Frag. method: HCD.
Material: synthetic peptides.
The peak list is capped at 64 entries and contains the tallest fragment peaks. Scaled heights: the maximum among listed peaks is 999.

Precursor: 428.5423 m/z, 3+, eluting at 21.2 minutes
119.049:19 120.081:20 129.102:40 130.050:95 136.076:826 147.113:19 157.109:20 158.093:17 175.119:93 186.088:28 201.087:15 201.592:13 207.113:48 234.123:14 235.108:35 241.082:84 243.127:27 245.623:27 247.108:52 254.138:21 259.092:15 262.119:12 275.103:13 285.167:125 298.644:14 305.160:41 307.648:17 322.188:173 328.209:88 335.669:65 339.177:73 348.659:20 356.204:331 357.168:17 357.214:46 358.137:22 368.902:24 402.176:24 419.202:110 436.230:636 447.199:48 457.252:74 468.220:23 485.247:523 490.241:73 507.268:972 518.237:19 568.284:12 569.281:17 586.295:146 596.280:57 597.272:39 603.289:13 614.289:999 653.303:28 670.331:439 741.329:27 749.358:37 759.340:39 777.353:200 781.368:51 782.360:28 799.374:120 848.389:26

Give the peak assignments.
120.081 (Imm-F), 136.076 (Imm-Y), 157.109 (y1-H2O), 158.093 (y1-NH3), 175.119 (y1), 186.088 (int AN), 201.087 (int AE), 207.113 (int YA-CO), 234.123 (b4-H2O^2), 235.108 (int YA), 241.082 (int EE-H2O), 243.127 (b4^2), 245.623 (y4-NH3^2), 254.138 (y4^2), 259.092 (int EE), 262.119 (int NF), 285.167 (b2), 298.644 (b5-H2O^2), 305.160 (y2-NH3), 307.648 (b5^2), 322.188 (y2), 328.209 (a3), 335.669 (y5^2), 339.177 (b3-NH3), 356.204 (b3), 419.202 (y3-NH3), 436.230 (y3), 457.252 (a4), 468.220 (b4-NH3), 485.247 (b4), 490.241 (y4-NH3), 507.268 (y4), 586.295 (a5), 596.280 (b5-H2O), 614.289 (b5), 653.303 (y5-NH3), 670.331 (y5), 749.358 (a6), 759.340 (b6-H2O), 777.353 (b6), 781.368 (y6-H2O), 799.374 (y6), 848.389 (b7)

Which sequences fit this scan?
RQAEEYANFR
Estimated probability: 0.99
Also possible: none close